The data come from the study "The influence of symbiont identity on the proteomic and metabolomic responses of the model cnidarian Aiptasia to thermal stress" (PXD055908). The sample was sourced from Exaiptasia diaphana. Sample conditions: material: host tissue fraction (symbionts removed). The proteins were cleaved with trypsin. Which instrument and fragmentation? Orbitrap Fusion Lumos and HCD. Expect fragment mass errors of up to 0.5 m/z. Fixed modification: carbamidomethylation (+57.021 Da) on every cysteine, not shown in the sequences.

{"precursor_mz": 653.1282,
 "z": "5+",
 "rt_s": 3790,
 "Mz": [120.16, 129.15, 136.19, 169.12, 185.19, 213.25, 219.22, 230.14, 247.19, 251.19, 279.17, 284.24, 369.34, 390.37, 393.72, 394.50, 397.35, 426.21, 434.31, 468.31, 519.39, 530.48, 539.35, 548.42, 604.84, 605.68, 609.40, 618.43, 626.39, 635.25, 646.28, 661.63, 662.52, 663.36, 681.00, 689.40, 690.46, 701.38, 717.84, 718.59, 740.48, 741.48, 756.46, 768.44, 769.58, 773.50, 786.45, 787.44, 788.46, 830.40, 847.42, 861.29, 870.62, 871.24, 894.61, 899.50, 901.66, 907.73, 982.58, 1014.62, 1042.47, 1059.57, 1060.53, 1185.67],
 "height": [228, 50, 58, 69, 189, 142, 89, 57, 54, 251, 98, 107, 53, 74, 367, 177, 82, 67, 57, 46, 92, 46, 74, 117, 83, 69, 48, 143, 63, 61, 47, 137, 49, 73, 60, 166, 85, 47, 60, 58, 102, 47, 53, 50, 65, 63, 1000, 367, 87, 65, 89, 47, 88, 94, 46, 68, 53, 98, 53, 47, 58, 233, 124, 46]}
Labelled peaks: 120.16 immonium F, 136.19 immonium Y, 251.19 a2+, 279.17 b2+, 426.21 b3+, 548.42 y9++, 604.84 y10++, 661.63 y11++, 740.48 y6+ or b6+, 861.29 y15++, 982.58 y8+
First choice: DYFVQSTDYGHDLNTAIILLNKHEAVER (90%)
Molecular formula: C145H221N39O47 | Theoretical neutral mass: 3260.6102 Da | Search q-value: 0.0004 | Residues the ladder does not order: D1-Y2, V4-L13, N14-I17, N21-R28